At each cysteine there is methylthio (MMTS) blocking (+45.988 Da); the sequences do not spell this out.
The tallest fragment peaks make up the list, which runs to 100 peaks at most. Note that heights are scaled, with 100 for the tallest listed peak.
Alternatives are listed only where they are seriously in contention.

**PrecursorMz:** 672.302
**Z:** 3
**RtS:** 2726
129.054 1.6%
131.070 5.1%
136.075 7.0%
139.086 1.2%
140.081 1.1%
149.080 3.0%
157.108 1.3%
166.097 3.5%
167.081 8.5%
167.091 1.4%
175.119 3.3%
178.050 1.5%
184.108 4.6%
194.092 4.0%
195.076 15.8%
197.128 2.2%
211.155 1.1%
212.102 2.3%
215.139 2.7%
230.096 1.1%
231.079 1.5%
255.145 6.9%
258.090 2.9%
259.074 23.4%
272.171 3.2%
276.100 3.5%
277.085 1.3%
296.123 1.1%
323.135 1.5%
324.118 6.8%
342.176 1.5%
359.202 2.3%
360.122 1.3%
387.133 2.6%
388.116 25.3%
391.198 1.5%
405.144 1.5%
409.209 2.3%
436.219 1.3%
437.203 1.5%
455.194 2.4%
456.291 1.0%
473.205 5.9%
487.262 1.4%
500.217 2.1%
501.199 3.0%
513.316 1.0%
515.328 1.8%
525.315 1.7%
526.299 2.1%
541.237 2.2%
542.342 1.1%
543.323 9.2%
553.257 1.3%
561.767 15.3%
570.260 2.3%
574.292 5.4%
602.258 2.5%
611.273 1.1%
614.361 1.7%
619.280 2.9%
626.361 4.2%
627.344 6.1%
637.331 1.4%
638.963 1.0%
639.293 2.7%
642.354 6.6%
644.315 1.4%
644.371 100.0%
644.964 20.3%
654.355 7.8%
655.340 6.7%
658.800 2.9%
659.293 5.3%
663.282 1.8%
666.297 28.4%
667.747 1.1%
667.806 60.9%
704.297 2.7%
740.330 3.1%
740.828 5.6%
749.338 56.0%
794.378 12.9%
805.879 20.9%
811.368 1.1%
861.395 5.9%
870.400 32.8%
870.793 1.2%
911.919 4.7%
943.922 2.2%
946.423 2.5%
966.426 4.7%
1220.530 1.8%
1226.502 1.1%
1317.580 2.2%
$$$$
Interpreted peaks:
* 175.119 = y1+
* 272.171 = y2+
* 359.202 = y3+
* 487.262 = y4+
* 574.292 = y5+
* 794.378 = y7+
* 966.426 = y9+
* 561.767 = y10++
* 619.280 = y11++
* 667.806 = y12++
* 749.338 = y13++
* 805.879 = y14++
* 870.400 = y15++
* 943.922 = y16++
* 276.100 = b2+
* 405.144 = b3+
* 157.108 = y1-H2O+
* 255.145 = y2-NH3+
* 342.176 = y3-NH3+
* 553.257 = y10-NH3++
* 1220.530 = y11-NH3+
* 1317.580 = y12-NH3+
* 658.800 = y12-H2O++
* 659.293 = y12-NH3++
* 740.330 = y13-H2O++
* 740.828 = y13-NH3++
* 861.395 = y15-H2O++
* 911.919 = y16-CH4SO++
* 212.102 = b2-CH4SO+
* 258.090 = b2-H2O+
* 259.074 = b2-NH3+
* 387.133 = b3-H2O+
* 388.116 = b3-NH3+
* 500.217 = b4-H2O+
* 501.199 = b4-NH3+
* 663.282 = b5-H2O+
* 602.258 = b10-H2O++
* 666.297 = prec-H2O+++
* 277.085 = internal M[Oxidation]E
* 541.237 = internal PDRGD
* 136.075 = Imm-Y
Proposed peptide: QM[Oxidation]EIYPDRGDGYSQSPR (very high, 99%)
Modifications: oxidation on M2 | Monoisotopic mass: 2013.8851 Da | Backbone bonds with an ion: 14 of 16 | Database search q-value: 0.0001 | Neutral mass: 2013.884 Da | Stretches of unproven order: G9-D10, G11-Y12

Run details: Sample organism: Marchantia polymorpha. Digest: trypsin. How were the spectra acquired? On Orbitrap Exploris 480, using HCD.